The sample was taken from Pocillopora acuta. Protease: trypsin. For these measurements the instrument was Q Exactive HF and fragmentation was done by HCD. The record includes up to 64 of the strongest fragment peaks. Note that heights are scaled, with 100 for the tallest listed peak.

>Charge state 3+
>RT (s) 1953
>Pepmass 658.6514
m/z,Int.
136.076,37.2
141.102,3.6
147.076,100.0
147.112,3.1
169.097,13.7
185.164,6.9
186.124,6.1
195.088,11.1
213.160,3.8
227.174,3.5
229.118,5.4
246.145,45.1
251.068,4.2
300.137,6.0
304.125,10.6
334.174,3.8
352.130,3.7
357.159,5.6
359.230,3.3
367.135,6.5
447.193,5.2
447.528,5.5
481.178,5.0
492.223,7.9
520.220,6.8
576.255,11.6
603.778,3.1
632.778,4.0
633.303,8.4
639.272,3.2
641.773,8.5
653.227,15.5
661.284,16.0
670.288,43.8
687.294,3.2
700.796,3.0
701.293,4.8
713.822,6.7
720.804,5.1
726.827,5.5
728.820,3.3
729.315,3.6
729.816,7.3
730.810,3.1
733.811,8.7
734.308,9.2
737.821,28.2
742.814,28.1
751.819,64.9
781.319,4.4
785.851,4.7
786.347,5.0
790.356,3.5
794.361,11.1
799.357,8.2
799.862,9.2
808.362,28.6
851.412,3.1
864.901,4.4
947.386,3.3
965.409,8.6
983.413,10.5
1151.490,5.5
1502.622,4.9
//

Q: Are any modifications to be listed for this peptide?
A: No, none.

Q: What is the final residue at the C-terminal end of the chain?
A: Q, glutamine.

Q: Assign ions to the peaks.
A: 136.08 [imm Y], 141.10 [int(PA-CO)], 147.08 [y1], 169.10 [int(PA)], 185.16 [int(LV-CO)], 195.09 [b2], 213.16 [int(LV)], 227.17 [int(IL)], 229.12 [y2-NH3], 246.15 [y2], 300.14 [int(PAM)], 334.17 [int(GYI)], 352.13 [int(MGY)], 357.16 [int(PAMG)], 359.23 [y3], 367.14 [b4], 481.18 [b5], 520.22 [int(PAMGY)], 576.26 [b12(2+)], 632.78 [b13-H2O(2+)], 633.30 [int(PAMGYI)], 641.77 [b13(2+)], 653.23 [b7], 661.28 [b14-H2O(2+)], 670.29 [b14(2+)], 742.81 [b15-H2O(2+)], 751.82 [b15(2+)], 781.32 [b8], 799.36 [b16-H2O(2+)], 799.86 [b16-H2O(2+)+i], 808.36 [b16(2+)], 864.90 [b17(2+)], 965.41 [b10-H2O], 983.41 [b10], 1502.62 [b15]

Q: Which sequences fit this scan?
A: HGGDNGDKTTPAMGYILVQ
Confidence in the match: secure